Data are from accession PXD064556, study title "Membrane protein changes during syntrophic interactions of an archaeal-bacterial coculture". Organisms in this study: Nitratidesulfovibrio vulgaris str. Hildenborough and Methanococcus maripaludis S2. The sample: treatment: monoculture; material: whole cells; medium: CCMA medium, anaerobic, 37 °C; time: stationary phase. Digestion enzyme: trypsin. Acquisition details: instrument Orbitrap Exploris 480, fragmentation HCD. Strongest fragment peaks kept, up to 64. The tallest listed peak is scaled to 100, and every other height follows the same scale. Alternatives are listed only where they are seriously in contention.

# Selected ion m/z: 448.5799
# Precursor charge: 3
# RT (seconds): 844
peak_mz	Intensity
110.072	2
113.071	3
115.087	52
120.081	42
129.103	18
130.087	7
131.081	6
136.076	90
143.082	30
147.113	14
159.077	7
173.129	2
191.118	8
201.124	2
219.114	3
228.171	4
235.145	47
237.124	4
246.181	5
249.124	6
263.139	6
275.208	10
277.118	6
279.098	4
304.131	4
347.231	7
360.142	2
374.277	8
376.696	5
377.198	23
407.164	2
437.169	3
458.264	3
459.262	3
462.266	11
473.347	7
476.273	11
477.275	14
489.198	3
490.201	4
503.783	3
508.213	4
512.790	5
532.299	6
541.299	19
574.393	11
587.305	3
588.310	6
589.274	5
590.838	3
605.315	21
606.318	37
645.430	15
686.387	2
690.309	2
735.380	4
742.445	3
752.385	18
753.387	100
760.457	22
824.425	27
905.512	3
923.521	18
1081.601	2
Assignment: YVGTYDATVVKK 99%
Mods: none; Precursor error: +3.4 ppm; Share of listed intensity explained: 39%; Cleavages seen: 11 of 11; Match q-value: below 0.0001; Protein match: Glutamyl-tRNA(Gln) amidotransferase subunit A (gatA, Q6LX43)
Peak assignments:
- y1, 147.113
- y2, 275.208
- y3, 374.277
- y4, 473.347
- y5, 574.393
- y6, 645.430
- y7, 760.457
- y8, 923.521
- y8(2+), 462.266
- y9(2+), 512.790
- y10(2+), 541.299
- y11(2+), 590.838
- b2, 263.139
- y1-H2O, 129.103
- y1-NH3, 130.087
- y7-H2O, 742.445
- y8-H2O, 905.512
- y9-H2O(2+), 503.783
- a2, 235.145
- internal GTYD, 437.169
- immonium Y, 136.076
Probable co-eluting peptide: AAFEETVK (2+, m/z 447.73): b2 143.082, y2 246.181, y3 347.231, y4 476.273, y5 605.315, y6 752.385